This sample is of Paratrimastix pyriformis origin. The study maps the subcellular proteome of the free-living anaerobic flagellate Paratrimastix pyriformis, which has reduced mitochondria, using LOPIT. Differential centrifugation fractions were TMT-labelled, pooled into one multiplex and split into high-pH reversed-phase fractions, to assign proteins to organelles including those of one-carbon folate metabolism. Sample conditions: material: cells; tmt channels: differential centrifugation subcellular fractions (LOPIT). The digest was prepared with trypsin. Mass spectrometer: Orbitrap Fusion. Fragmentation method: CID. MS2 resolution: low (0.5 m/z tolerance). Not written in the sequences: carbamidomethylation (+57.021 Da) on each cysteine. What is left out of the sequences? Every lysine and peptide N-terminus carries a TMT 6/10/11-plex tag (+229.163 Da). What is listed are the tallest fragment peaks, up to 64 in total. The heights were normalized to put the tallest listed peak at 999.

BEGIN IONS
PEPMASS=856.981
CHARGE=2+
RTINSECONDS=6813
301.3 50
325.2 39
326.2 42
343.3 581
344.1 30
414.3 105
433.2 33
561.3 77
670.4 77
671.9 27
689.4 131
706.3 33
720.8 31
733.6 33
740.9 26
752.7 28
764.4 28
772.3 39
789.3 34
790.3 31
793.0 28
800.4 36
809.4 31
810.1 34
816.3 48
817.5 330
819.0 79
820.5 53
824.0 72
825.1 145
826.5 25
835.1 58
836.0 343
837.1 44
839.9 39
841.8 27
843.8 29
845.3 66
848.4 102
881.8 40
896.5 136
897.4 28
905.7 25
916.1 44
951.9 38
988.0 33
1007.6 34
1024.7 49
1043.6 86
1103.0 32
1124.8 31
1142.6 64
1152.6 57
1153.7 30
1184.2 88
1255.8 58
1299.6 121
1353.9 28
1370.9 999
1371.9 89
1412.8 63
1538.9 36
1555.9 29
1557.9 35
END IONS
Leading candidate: ALFQQPEVLDPAR (very strong, 99%)
Modified residues: only the fixed ones | Matched intensity: 62% | Bond coverage: 10 of 12 | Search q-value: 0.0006 | From protein: Flap endonuclease 1 (PAPYR_312, A0ABQ8UVE1) | Location: 281-293 | Taxon: Paratrimastix pyriformis | Order taken from the database: P6-E7, P11-A12
Ion assignments: y3 (343.3), y6 (670.4), y8 (896.5), y9 (1024.7), y10 (1152.6), y11 (1299.6), y12 (1412.8), b1 (301.3), b2 (414.3), b3 (561.3), b4 (689.4), b5 (817.5), b7 (1043.6), b8 (1142.6), b9 (1255.8), b10 (1370.9), b12 (1538.9), y3-H2O (325.2), y3-NH3 (326.2), b5-NH3 (800.4), b8-H2O (1124.8), y8 13C (897.4), y10 13C (1153.7), b10 13C (1371.9)